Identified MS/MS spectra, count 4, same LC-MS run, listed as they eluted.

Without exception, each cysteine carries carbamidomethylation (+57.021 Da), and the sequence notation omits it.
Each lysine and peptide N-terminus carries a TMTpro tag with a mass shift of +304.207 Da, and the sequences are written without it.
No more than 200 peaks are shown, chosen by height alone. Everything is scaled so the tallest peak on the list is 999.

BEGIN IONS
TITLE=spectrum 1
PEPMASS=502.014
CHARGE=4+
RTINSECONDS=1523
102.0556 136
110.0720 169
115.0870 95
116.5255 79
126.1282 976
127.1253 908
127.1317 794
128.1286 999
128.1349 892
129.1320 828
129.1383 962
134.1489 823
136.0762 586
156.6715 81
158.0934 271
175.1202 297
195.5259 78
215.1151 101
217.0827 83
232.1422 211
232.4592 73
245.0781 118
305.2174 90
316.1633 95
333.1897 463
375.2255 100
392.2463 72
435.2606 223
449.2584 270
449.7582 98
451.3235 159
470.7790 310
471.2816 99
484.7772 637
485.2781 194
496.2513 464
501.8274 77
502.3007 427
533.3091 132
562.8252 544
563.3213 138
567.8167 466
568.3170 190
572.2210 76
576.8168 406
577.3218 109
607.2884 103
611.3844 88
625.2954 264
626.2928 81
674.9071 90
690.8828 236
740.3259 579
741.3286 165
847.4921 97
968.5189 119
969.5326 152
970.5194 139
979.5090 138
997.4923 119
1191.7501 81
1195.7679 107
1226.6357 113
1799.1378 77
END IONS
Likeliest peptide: HRPAMAPSIDEYTGR
How sure: 99%
Also possible: none found
Identified fragments:
  102.06 Imm-E
  110.07 Imm-H
  126.13 reporter
  127.13 reporter
  127.13 reporter
  128.13 reporter
  128.13 reporter
  129.13 reporter
  129.14 reporter
  134.15 reporter
  136.08 Imm-Y
  158.09 y1-NH3
  175.12 y1
  215.12 y2-NH3
  217.08 int DE-CO
  232.14 y2
  245.08 int DE
  305.22 tag ion
  316.16 y3-NH3
  333.19 y3
  375.23 b4-NH3²⁺
  449.26 b5²⁺
  449.76 b5²⁺ 13C
  484.78 b6²⁺
  485.28 b6²⁺ 13C
  496.25 y4
  533.31 b7²⁺
  567.82 b8-H2O²⁺
  568.32 b8-H2O²⁺ 13C
  576.82 b8²⁺
  577.32 b8²⁺ 13C
  607.29 y5-H2O
  625.30 y5
  626.29 y5 13C
  690.88 b10²⁺
  740.33 y6
  741.33 y6 13C

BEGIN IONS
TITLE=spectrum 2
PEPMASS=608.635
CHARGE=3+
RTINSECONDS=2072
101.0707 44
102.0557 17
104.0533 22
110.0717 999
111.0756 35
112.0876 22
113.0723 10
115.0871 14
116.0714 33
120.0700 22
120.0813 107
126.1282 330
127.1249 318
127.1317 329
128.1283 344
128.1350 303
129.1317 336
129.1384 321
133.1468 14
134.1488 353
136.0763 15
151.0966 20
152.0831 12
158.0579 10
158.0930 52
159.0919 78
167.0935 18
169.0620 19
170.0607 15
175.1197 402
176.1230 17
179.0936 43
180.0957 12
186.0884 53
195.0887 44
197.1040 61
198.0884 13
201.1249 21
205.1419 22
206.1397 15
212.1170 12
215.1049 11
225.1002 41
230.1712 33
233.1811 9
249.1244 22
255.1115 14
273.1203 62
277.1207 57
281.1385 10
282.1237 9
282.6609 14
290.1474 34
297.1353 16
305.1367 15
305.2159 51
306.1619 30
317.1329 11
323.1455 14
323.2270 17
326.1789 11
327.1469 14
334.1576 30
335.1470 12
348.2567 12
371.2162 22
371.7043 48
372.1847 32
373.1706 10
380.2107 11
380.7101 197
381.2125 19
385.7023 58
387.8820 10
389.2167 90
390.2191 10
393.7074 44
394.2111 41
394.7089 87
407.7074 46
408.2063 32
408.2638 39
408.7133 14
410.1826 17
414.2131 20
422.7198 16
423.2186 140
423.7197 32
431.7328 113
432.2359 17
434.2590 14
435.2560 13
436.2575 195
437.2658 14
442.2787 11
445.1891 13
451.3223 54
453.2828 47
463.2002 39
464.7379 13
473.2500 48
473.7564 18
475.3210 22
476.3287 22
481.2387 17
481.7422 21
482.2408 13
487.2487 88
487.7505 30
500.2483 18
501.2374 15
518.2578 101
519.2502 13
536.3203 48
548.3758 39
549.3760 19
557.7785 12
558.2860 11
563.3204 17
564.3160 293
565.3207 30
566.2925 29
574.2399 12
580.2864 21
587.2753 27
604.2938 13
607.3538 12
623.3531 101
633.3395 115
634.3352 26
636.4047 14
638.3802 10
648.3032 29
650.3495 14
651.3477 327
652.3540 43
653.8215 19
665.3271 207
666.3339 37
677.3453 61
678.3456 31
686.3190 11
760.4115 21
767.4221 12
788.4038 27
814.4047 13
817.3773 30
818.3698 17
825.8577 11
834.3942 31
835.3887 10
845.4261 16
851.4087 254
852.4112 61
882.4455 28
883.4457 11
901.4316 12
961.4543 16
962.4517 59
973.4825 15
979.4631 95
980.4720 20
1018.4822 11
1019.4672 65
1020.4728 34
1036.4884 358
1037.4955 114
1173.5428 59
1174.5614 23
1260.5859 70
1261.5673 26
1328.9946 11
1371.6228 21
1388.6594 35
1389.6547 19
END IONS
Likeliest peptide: MQSHGQWFEVDR
How sure: 99%
Also possible: none found
Identified fragments:
  101.07 Imm-Q
  102.06 Imm-E
  104.05 Imm-M
  110.07 Imm-H
  111.08 Imm-H 13C
  112.09 Imm-R-NH3
  120.08 Imm-F
  126.13 reporter
  127.12 reporter
  127.13 reporter
  128.13 reporter
  128.14 reporter
  129.13 reporter
  129.14 reporter
  133.15 reporter
  134.15 reporter
  158.09 y1-NH3
  159.09 Imm-W
  167.09 int HG-CO
  175.12 y1
  176.12 y1 13C
  186.09 int GQ
  195.09 int HG
  197.10 int SH-CO
  215.10 int VD
  225.10 int SH
  249.12 int FE-CO
  273.12 y2-NH3
  277.12 int FE
  290.15 y2
  305.22 tag ion
  306.16 int WF-CO
  323.15 int HGQ
  334.16 int WF
  372.18 y3-NH3
  385.70 b4-H2O²⁺
  389.22 y3
  390.22 y3 13C
  394.71 b4²⁺
  408.26 a1
  410.18 int QSHG
  414.21 b5-H2O²⁺
  423.22 b5²⁺
  423.72 b5²⁺ 13C
  436.26 b1
  445.19 int WFE-H2O
  463.20 int WFE
  481.24 y7-H2O²⁺
  481.74 y7-H2O²⁺ 13C
  482.24 y7-H2O²⁺ 13C2
  487.25 b6²⁺
  487.75 b6²⁺ 13C
  500.25 y4-H2O
  501.24 y4-NH3
  518.26 y4
  536.32 a2
  564.32 b2
  565.32 b2 13C
  580.29 b7²⁺
  587.28 y9²⁺
  623.35 a3
  633.34 b3-H2O
  648.30 y5-NH3
  651.35 b3
  652.35 b3 13C
  653.82 b8²⁺
  665.33 y5
  666.33 y5 13C
  686.32 y11-NH3²⁺
  760.41 a4
  788.40 b4
  845.43 b5
  851.41 y6
  852.41 y6 13C
  961.45 y7-H2O
  962.45 y7-NH3
  973.48 b6
  979.46 y7
  980.47 y7 13C
  1018.48 y8-H2O
  1019.47 y8-NH3
  1020.47 y8-NH3 13C
  1036.49 y8
  1037.50 y8 13C
  1173.54 y9
  1260.59 y10
  1371.62 y11-NH3

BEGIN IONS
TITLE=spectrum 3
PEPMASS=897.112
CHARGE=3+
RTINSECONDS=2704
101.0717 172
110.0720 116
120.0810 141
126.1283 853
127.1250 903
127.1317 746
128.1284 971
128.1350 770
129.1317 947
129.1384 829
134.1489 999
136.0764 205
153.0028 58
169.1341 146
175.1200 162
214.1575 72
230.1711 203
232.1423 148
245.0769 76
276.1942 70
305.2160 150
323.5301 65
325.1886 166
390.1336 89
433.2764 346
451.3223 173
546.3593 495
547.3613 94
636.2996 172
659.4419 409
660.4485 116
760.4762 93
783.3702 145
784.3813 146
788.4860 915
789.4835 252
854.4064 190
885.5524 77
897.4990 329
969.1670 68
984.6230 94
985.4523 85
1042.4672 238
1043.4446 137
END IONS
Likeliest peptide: QLIEPVQYDEQGMAFSTSEGR
How sure: 99%
Also possible: none found
Identified fragments:
  101.07 Imm-Q
  120.08 Imm-F
  126.13 reporter
  127.13 reporter
  127.13 reporter
  128.13 reporter
  128.14 reporter
  129.13 reporter
  129.14 reporter
  134.15 reporter
  136.08 Imm-Y
  175.12 y1
  232.14 y2
  245.08 int DE
  305.22 tag ion
  325.19 int PVQ
  433.28 b1
  546.36 b2
  547.36 b2 13C
  636.30 y6
  659.44 b3
  660.45 b3 13C
  783.37 y7
  788.49 b4
  789.48 b4 13C
  854.41 y8
  885.55 b5
  984.62 b6
  985.45 y9
  1042.47 y10

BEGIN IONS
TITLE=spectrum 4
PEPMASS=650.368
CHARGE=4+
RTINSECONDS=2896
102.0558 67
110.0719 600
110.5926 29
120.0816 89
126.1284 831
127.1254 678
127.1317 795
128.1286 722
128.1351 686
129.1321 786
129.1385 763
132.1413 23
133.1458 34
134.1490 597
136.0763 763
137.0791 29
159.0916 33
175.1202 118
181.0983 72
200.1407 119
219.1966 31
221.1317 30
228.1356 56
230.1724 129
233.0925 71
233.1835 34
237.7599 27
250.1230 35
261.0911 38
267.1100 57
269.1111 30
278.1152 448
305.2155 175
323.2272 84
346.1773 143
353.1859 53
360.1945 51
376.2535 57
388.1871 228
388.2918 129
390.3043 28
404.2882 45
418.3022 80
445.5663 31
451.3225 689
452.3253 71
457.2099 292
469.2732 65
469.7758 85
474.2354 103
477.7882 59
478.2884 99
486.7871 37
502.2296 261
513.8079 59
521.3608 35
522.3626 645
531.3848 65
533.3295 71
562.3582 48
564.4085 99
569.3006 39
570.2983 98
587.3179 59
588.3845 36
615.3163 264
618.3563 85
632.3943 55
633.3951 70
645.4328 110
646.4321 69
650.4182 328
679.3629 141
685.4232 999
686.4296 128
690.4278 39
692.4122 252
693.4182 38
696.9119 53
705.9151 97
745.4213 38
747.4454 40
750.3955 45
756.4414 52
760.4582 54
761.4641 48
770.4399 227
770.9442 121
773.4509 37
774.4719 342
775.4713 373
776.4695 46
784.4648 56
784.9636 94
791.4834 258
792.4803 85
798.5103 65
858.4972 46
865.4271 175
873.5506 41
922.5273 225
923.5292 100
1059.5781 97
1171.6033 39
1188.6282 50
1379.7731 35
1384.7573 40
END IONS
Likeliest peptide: ATSDADLKEHMVGIIFSR
How sure: 90%
Also possible: none found
Identified fragments:
  102.06 Imm-E
  110.07 Imm-H
  120.08 Imm-F
  126.13 reporter
  127.13 reporter
  127.13 reporter
  128.13 reporter
  128.14 reporter
  129.13 reporter
  129.14 reporter
  132.14 reporter
  133.15 reporter
  134.15 reporter
  175.12 y1
  305.22 tag ion
  376.25 b1
  679.36 b4
  692.41 y6
  693.42 y6 13C
  696.91 b8-H2O²⁺
  705.92 b8²⁺
  750.40 b5
  770.44 b9²⁺
  770.94 b9²⁺ 13C
  791.48 y7
  792.48 y7 13C
  858.50 y12-H2O²⁺
  865.43 b6
  922.53 y8
  923.53 y8 13C
  1059.58 y9
  1171.60 y10-NH3
  1188.63 y10

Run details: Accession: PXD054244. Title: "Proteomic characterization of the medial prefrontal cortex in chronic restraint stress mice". The sample was sourced from Mus musculus. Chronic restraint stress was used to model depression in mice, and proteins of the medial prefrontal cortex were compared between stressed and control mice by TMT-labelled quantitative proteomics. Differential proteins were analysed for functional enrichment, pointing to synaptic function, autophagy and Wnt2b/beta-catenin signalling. Experimental condition: material: medial prefrontal cortex. Protease for the digest: trypsin. The peptides were measured on Orbitrap Fusion Lumos.